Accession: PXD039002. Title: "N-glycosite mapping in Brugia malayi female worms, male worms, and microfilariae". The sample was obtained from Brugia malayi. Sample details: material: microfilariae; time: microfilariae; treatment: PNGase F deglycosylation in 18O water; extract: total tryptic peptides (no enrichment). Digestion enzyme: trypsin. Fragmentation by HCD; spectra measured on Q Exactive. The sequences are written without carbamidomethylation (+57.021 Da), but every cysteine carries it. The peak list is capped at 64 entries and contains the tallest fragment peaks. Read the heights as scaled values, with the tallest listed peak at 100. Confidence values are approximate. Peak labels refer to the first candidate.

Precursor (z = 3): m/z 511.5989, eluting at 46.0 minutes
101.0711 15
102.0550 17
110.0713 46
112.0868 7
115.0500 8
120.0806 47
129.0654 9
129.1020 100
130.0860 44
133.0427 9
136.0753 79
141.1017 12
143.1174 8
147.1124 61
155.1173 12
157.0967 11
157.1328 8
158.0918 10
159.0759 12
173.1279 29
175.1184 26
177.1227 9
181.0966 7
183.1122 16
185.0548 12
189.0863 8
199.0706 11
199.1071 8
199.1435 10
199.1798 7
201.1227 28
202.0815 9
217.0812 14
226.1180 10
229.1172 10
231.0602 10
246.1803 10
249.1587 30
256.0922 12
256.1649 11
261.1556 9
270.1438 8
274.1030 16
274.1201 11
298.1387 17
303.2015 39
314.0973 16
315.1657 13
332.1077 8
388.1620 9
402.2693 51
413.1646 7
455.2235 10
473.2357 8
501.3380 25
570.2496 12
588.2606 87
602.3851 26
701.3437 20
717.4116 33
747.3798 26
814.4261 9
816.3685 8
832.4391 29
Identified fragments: 147.1124 y1 +K, 246.1803 y2 +V, 303.2015 y3 +G, 402.2693 y4 +V, 501.3380 y5 +V, 602.3851 y6 +T, 717.4116 y7 +D, 832.4391 y8 +D, 315.1657 b3 +KAD, 473.2357 b5 +GT, 588.2606 b6 +D, 701.3437 b7 +L, 816.3685 b8 +D, 129.1020 y1-18, 130.0860 y1-17, 814.4261 y8-18, 183.1122 b2-17, 298.1387 b3-17, 455.2235 b5-18, 570.2496 b6-18, 256.0922 DGT-18 internal, 256.1649 VVG internal, 274.1030 DGT internal, 314.0973 DDT-18 internal, 332.1077 DDT internal
First choice: KADGTDLDDTVVGVK, 0.99
Modifications: none
Molecular formula: C64H109N17O26
Mass error: +1.2 ppm
Bond coverage: 11 of 14
Source protein: Prolyl endopeptidase (Bm9037, A0A0J9XPQ6)
Organism: Brugia malayi
Order taken from the database: K1-D3, G4-T5